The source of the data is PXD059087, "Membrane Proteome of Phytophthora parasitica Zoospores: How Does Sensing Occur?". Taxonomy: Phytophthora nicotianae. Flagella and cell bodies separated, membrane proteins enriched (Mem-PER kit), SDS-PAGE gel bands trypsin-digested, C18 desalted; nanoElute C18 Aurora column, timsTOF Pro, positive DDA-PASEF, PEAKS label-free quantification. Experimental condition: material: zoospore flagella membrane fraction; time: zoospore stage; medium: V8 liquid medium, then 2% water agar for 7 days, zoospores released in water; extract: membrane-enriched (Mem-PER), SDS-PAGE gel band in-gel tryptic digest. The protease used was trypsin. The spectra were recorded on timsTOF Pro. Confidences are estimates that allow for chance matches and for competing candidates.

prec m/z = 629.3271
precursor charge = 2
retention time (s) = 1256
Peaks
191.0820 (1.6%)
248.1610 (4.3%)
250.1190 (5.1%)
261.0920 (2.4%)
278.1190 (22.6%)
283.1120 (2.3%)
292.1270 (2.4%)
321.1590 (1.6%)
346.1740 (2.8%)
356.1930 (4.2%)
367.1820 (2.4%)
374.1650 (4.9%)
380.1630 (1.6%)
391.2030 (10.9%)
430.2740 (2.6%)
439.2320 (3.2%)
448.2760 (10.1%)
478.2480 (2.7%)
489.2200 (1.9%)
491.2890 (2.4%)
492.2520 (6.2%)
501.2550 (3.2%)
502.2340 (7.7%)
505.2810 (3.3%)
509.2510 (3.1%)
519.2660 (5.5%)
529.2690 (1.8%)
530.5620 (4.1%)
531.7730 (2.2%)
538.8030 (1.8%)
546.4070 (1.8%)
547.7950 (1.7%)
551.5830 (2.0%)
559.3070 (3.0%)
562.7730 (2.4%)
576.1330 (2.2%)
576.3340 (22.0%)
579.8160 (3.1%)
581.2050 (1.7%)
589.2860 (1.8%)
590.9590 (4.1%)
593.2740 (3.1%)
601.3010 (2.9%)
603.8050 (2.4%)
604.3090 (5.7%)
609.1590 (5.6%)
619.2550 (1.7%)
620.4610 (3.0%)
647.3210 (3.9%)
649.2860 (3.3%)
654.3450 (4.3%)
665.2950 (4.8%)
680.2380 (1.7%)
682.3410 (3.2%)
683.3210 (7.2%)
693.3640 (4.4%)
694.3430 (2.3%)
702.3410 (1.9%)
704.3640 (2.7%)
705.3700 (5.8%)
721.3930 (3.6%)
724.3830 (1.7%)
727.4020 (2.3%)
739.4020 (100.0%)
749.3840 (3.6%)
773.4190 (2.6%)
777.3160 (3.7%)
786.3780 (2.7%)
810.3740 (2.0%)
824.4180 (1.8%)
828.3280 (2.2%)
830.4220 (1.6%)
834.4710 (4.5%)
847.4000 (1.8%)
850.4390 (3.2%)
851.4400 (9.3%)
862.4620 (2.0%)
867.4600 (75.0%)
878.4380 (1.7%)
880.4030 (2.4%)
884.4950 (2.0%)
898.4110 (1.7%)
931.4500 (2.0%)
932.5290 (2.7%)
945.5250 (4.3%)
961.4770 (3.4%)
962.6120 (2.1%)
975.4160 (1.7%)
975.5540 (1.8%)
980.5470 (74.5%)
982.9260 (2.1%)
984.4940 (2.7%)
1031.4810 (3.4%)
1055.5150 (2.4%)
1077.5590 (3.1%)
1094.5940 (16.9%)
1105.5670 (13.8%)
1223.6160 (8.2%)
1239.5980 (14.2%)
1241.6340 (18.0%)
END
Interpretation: YNLQYQSLTK
ID confidence: firm
Theoretical neutral mass: 1256.6401 Da
Share of listed intensity explained: 60%
Bond coverage: 7 of 9
Organism: Phytophthora nicotianae
Observed mass: 1256.640 Da
Residues the ladder does not order: S7-L8, T9-K10
Fragment matches: 248.1610 [y2], 250.1190 [a2], 261.0920 [b2-NH3], 278.1190 [b2], 356.1930 [int. NLQ], 374.1650 [b3-NH3], 391.2030 [b3], 430.2740 [y4-H2O], 448.2760 [y4], 501.2550 [b4-H2O], 502.2340 [b4-NH3], 519.2660 [b4], 547.7950 [y9++], 559.3070 [y5-NH3], 576.3340 [y5], 665.2950 [b5-NH3], 721.3930 [y6-H2O], 739.4020 [y6], 810.3740 [b6], 850.4390 [y7-NH3], 867.4600 [y7], 980.5470 [y8], 1077.5590 [y9-NH3], 1094.5940 [y9]